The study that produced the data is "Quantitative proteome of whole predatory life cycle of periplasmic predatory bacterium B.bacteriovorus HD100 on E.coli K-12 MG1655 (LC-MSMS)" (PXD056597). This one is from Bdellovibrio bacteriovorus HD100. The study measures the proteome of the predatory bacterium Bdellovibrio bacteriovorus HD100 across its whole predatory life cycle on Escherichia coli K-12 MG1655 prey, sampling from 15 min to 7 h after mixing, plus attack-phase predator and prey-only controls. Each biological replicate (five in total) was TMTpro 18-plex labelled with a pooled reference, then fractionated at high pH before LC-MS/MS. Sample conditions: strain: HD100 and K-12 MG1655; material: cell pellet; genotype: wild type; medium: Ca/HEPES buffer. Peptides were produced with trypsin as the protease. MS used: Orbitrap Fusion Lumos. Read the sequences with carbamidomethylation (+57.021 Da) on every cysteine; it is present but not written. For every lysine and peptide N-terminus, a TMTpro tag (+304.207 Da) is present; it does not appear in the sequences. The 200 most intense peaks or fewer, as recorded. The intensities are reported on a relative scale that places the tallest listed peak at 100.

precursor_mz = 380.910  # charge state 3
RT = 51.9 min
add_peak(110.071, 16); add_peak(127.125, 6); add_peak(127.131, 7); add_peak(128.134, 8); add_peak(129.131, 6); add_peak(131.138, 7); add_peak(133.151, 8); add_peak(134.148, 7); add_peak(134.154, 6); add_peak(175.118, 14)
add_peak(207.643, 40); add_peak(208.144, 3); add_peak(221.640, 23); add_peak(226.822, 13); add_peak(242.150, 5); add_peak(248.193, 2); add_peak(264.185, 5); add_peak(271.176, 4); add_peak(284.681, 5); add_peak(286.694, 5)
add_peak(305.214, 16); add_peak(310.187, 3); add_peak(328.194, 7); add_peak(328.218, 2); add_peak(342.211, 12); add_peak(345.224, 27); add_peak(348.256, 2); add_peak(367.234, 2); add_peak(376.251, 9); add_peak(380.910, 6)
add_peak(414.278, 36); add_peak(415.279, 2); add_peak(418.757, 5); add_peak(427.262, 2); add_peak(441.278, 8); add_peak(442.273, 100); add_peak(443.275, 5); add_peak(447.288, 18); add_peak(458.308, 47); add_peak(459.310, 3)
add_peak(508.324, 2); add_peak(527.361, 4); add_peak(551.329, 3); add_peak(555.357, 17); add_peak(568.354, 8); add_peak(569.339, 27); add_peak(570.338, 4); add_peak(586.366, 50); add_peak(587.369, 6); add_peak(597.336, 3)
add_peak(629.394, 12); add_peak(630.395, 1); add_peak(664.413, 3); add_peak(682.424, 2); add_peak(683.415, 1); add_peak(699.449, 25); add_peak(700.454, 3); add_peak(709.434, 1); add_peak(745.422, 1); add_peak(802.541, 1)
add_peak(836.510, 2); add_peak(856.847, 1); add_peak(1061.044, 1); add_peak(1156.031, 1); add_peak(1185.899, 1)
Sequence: HIQLGLR
Estimated confidence: 65%
Competing matches: HLQIGIR - 35%
The I/L forms fit the peaks equally well.
Measured neutral mass: 1139.708 Da
Ions assigned (top candidate):
| m/z | ion |
|---|---|
| 110.071 | immonium H |
| 127.125 | reporter ion |
| 127.131 | reporter ion |
| 128.134 | reporter ion |
| 129.131 | reporter ion |
| 131.138 | reporter ion |
| 133.151 | reporter ion |
| 134.148 | reporter ion |
| 134.154 | reporter ion |
| 175.118 | y1 |
| 221.640 | b1++ |
| 242.150 | internal IQ |
| 271.176 | y2-NH3 |
| 305.214 | intact tag |
| 328.194 | y3-NH3 |
| 342.211 | b3++ |
| 345.224 | y3 |
| 380.910 | precursor+++ |
| 414.278 | a1 |
| 415.279 | a1 iso1 |
| 427.262 | b5++ |
| 441.278 | y4-NH3 |
| 442.273 | b1 |
| 443.275 | b1 iso1 |
| 458.308 | y4 |
| 459.310 | y4 iso1 |
| 527.361 | a2 |
| 555.357 | b2 |
| 569.339 | y5-NH3 |
| 570.338 | y5-NH3 iso1 |
| 586.366 | y5 |
| 587.369 | y5 iso1 |
| 682.424 | y6-NH3 |
| 683.415 | b3 |
| 699.449 | y6 |
| 700.454 | y6 iso1 |